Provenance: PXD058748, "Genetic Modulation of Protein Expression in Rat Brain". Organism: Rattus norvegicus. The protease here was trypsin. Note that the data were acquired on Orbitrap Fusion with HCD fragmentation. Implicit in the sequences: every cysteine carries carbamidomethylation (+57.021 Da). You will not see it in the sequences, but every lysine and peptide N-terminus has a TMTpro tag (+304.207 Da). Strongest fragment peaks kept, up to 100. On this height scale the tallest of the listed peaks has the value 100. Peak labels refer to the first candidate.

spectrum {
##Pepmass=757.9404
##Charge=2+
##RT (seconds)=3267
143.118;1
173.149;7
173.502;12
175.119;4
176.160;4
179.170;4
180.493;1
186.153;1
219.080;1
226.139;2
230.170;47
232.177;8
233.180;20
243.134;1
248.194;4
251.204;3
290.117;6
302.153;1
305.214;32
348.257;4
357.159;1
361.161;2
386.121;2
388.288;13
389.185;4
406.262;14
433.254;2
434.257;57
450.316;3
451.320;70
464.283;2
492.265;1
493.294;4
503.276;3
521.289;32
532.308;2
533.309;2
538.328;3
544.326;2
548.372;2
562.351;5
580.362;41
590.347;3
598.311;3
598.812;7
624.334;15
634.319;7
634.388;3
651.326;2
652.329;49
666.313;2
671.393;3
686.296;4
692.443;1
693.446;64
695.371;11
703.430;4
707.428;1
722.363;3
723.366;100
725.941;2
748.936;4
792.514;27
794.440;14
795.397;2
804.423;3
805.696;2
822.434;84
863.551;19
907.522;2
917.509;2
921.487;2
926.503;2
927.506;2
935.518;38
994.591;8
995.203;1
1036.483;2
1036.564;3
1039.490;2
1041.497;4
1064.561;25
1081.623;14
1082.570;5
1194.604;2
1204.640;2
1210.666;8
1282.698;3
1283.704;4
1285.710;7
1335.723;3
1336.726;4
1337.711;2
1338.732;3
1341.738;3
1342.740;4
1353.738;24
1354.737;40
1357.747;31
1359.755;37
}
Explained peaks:
- 219.080: internal-SM
- 243.134: internal-LE
- 290.117: internal-SMA
- 302.153: internal-MAV
- 305.214: whole tag
- 389.185: internal-SMAV
- 406.262: a1
- 434.257: b1
- 451.320: y1
- 493.294: a2
- 503.276: b2-H2O
- 521.289: b2
- 532.308: y7-H2O(2+)
- 562.351: y2-H2O
- 580.362: y2
- 624.334: a3
- 634.319: b3-H2O
- 652.329: b3
- 693.446: y3
- 695.371: a4
- 723.366: b4
- 748.936: precursor-H2O(2+)
- 792.514: y4
- 794.440: a5
- 804.423: b5-H2O
- 822.434: b5
- 863.551: y5
- 907.522: a6
- 917.509: b6-H2O
- 935.518: b6
- 994.591: y6
- 1036.564: a7
- 1064.561: b7
- 1081.623: y7
Proposed peptide: ESMAVLEK
Conf.: 99%
Formula: C54[13C]14H117N11[15N]4O20S
Backbone bonds with an ion: 7 of 7
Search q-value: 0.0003
Precursor neutral mass: 1513.866 Da
Order not fixed by the main ion series: none